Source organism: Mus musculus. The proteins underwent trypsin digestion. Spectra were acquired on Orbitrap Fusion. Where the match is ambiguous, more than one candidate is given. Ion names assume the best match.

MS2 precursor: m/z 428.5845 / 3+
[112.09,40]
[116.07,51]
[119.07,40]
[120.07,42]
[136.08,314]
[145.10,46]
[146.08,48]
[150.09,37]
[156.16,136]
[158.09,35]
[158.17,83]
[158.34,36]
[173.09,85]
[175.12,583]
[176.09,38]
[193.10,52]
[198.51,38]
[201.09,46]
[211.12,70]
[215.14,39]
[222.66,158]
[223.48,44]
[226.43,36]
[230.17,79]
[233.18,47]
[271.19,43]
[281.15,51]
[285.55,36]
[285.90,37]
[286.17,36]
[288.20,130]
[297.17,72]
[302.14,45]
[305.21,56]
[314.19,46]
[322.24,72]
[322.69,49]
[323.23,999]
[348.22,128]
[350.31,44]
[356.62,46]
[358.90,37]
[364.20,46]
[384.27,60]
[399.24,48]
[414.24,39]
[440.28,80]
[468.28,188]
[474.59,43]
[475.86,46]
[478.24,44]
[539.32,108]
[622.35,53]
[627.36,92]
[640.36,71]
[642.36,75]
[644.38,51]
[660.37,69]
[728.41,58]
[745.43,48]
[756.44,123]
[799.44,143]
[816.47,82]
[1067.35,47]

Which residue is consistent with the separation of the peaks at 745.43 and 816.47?
The match is alanine (A): gap 71.04, residue mass 71.04.

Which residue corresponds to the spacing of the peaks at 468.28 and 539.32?
Measured gap 71.04 versus residue mass 71.04: a match to alanine (A).

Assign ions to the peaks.
175.12 -> y1; 222.66 -> y3^2; 644.38 -> y5; 322.69 -> y5^2; 745.43 -> y6; 816.47 -> y7; 468.28 -> b1; 539.32 -> b2; 640.36 -> b3; 158.09 -> y1-17; 314.19 -> y2-17; 627.36 -> y5-17; 728.41 -> y6-17; 799.44 -> y7-17; 622.35 -> b3-18; 440.28 -> a1; 302.14 -> int TAE; 399.24 -> int EIR; 112.09 -> R-17 immonium; 136.08 -> Y immonium; 305.21 -> intact tag

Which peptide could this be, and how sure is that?
[+304.2071]-YATAEIRR (prob. 98%)

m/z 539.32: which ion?
At m/z 539.32 the ion is b2, which denotes the first 2 residues (YA), charge 1+.

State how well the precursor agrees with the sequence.
The calculated value is m/z 428.5846, and the resulting error is -0.1 ppm.

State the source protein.
Ganglioside-induced differentiation-associated protein 1-like 1 (Gdap1l1, Q8VE33), residues 179 to 186.

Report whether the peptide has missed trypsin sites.
1 missed, following R7.